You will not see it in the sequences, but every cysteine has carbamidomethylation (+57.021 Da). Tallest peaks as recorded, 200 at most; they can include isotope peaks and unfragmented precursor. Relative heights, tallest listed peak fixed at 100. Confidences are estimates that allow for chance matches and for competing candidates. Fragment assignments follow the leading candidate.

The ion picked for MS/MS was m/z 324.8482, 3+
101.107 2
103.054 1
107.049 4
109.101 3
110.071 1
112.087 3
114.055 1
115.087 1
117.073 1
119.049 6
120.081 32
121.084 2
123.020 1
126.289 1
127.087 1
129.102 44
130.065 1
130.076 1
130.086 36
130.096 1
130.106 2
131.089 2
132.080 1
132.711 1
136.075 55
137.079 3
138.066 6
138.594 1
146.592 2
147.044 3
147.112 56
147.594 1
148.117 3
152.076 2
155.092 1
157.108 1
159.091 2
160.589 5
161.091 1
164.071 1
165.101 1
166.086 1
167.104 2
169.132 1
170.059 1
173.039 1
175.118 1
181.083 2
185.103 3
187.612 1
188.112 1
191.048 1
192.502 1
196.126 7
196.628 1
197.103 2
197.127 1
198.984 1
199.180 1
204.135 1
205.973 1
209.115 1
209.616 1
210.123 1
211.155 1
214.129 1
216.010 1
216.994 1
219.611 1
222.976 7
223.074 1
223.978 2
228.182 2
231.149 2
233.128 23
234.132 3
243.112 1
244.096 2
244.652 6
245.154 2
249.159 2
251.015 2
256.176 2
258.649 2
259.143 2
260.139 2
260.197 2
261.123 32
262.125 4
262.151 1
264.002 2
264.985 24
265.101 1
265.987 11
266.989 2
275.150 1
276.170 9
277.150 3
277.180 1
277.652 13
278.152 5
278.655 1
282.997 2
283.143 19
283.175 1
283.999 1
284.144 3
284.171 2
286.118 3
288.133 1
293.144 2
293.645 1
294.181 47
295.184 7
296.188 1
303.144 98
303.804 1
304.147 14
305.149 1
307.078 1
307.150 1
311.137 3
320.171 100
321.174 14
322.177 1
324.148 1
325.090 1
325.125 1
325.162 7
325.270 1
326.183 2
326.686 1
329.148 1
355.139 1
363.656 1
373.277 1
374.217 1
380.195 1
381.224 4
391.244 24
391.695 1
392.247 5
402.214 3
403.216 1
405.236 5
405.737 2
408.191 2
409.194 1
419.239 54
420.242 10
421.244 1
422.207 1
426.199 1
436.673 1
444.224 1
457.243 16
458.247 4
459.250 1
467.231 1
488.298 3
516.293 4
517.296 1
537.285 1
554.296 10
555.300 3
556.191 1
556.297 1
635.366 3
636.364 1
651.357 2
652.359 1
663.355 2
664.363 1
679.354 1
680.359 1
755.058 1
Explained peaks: 147.11 [y1], 294.18 [y2], 457.24 [y3], 554.30 [y4], 277.65 [y4 2+], 405.24 [y6 2+], 320.17 [b2], 160.59 [b2 2+], 419.24 [b3], 210.12 [b3 2+], 516.29 [b4], 258.65 [b4 2+], 679.35 [b5], 129.10 [y1-H2O], 130.09 [y1-NH3], 276.17 [y2-H2O], 303.14 [b2-NH3], 152.08 [b2-NH3 2+], 402.21 [b3-NH3], 391.24 [a3], 488.30 [a4], 651.36 [a5], 169.13 [int VP-CO], 197.13 [int VP], 228.18 [int RV-CO], 233.13 [int PY-CO], 256.18 [int RV], 261.12 [int PY], 283.14 [int YF-CO], 311.14 [int YF], 408.19 [int PYF], 101.11 [imm K], 112.09 [imm R-NH3], 120.08 [imm F], 136.08 [imm Y], 121.08 [imm F isotope], 131.09 [y1-NH3 isotope], 137.08 [imm Y isotope], 148.12 [y1 isotope], 161.09 [b2 2+ isotope], 234.13 [int PY-CO isotope], 262.13 [int PY isotope], 278.15 [y4 2+ isotope], 278.66 [y4 2+ 2nd isotope], 284.14 [int YF-CO isotope], 295.18 [y2 isotope], 296.19 [y2 2nd isotope], 304.15 [b2-NH3 isotope], 305.15 [b2-NH3 2nd isotope], 321.17 [b2 isotope], 322.18 [b2 2nd isotope], 392.25 [a3 isotope], 403.22 [b3-NH3 isotope], 405.74 [y6 2+ isotope], 409.19 [int PYF isotope], 420.24 [b3 isotope], 421.24 [b3 2nd isotope], 458.25 [y3 isotope], 459.25 [y3 2nd isotope], 517.30 [b4 isotope], 555.30 [y4 isotope], 652.36 [a5 isotope]
Best match: YRVPYFK (confidence 99%)
PTMs: none
Theoretical neutral mass: 971.5229 Da
Mass error: -0.1 ppm
Share of listed intensity explained: 80%
Backbone bonds with an ion: 6 of 6
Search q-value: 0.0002
Source protein: Alpha-2-macroglobulin (LOC106580921, A0A1S3NRT6)
Position in protein: 446-452
Observed mass: 971.523 Da

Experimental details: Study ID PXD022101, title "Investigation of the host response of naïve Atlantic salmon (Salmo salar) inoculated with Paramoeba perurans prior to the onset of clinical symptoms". The sample was prepared from Salmo salar. Serum diluted in Tris/SDS buffer, reduced with DTT, FASP clean-up, iodoacetamide alkylation, trypsin digestion, C18 StageTip desalting; 60 min C18 nanoLC gradient, Q Exactive data-dependent top-12 HCD, label-free. The proteins had been digested by trypsin. Fragmentation by HCD; spectra measured on Q Exactive.